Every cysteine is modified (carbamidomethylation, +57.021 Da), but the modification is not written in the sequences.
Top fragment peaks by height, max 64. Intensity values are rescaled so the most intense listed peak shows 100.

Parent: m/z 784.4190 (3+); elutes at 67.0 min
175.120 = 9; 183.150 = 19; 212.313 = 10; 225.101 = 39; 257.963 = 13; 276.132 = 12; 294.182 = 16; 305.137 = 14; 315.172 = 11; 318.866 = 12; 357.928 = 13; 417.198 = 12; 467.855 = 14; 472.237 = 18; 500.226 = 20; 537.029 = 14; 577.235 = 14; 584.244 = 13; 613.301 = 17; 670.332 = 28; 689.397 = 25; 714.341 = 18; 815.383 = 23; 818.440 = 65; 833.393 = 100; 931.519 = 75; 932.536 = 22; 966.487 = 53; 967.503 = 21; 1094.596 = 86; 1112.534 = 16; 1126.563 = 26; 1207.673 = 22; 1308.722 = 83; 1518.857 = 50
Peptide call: HSQFIGYPITLYLEKEREK 50% or HSQFLGYPITLYLEKEREK 50%
I/L variants: identical fragment masses.
Ion assignments (best match): 833.39 (b7), 1094.60 (y8), 1308.72 (y10), 931.52 (y7), 818.44 (y6), 1518.86 (y12), 225.10 (b2), 670.33 (b6), 1126.56 (b10-H2O), 689.40 (y5), 815.38 (b7-H2O), 1207.67 (y9), 500.23 (b4), 417.20 (b7²⁺)

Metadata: This sample is of Homo sapiens origin. Sample conditions: material: cultured colon cancer cells; method: Q Exactive LC-MS/MS. Protease for the digest: trypsin. Fragmentation was carried out by HCD.